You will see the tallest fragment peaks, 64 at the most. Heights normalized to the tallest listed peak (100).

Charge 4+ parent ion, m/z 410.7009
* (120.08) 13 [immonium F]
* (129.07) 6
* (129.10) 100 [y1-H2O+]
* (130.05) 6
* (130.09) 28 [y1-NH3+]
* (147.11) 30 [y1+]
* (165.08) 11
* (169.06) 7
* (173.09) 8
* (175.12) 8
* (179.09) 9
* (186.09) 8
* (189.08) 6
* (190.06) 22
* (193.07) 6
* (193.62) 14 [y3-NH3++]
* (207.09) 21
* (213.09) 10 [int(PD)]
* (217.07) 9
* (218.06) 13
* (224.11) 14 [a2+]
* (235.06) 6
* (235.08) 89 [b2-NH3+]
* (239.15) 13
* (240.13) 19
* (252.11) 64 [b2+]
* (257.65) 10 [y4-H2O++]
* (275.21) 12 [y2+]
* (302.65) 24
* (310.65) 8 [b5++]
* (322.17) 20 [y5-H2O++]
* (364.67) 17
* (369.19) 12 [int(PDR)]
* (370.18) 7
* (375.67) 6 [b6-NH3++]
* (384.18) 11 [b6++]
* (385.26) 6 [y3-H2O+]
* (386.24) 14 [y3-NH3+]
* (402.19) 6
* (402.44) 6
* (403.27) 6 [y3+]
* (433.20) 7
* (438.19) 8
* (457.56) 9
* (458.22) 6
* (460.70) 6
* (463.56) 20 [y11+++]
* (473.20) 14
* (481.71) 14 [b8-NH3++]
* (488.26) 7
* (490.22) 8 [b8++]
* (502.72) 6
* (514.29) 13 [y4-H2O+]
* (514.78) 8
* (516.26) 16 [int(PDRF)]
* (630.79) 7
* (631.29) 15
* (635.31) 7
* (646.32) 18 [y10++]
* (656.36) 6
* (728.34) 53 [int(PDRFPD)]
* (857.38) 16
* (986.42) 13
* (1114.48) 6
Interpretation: NHPDRFPDEEQKK 99%
Mods: none
Precursor error: -0.3 ppm
Bonds covered: 8 of 12
Source protein: DnaJ Hsp40 subfamily C member (EmuJ_000121600, A0A087VYZ2)
Location: 409-421
Species: Echinococcus multilocularis
Neutral mass: 1638.774 Da
Stretches of unproven order: N1-H2, D4-R5, P7-D8

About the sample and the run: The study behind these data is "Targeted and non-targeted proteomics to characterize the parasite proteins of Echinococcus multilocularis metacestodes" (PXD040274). The specimen is from Echinococcus multilocularis. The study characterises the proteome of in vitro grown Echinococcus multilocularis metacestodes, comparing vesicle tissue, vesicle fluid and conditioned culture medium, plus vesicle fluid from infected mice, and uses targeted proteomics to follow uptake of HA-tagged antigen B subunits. Conditions of this sample: material: metacestode vesicle tissue; method: nanoLC C18, Q Exactive, data-dependent label-free. Protease for the digest: trypsin. The fragments were produced by HCD.